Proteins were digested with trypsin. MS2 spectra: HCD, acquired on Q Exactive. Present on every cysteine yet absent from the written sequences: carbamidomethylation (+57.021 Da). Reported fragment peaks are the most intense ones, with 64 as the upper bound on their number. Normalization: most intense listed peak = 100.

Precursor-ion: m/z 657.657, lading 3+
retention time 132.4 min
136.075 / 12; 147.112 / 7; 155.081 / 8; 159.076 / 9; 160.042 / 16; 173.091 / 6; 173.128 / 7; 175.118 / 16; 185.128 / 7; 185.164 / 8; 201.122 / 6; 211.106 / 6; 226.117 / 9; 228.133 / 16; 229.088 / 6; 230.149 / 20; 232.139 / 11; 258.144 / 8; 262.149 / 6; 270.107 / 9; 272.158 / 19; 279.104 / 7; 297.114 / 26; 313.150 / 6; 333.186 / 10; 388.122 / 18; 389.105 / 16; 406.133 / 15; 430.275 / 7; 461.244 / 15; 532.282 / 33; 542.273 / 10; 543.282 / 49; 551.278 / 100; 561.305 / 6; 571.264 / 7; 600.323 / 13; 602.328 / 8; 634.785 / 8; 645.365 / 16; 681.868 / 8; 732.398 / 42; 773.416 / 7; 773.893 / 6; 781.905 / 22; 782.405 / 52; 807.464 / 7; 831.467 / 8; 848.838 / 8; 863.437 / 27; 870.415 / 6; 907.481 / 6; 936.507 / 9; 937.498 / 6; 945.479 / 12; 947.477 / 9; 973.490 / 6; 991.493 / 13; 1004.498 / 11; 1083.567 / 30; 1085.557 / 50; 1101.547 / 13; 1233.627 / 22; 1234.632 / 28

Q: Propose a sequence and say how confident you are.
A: SAIYTTTNQQMSLAQASR
Match probability: 99%

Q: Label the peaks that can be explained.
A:
- y1+, 175.118
- y2+, 262.149
- y3+, 333.186
- y4+, 461.244
- y5+, 532.282
- y6+, 645.365
- y7+, 732.398
- y8+, 863.437
- y9+, 991.493
- b2+, 159.076
- b3+, 272.158
- y9-H2O+, 973.490
- y10-H2O+, 1101.547
- y10-H2O++, 551.278
- imm(Y), 136.075

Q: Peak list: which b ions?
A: b2 and b3.

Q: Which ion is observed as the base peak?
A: The peak at m/z 551.278 is y10-H2O++: the last 10 residues (QQMSLAQASR), charge 2+ after loss of water.

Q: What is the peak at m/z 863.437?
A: m/z 863.437 is identified as y8+, representing the last 8 residues (MSLAQASR), charge 1+.

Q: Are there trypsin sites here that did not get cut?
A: The peptide contains none.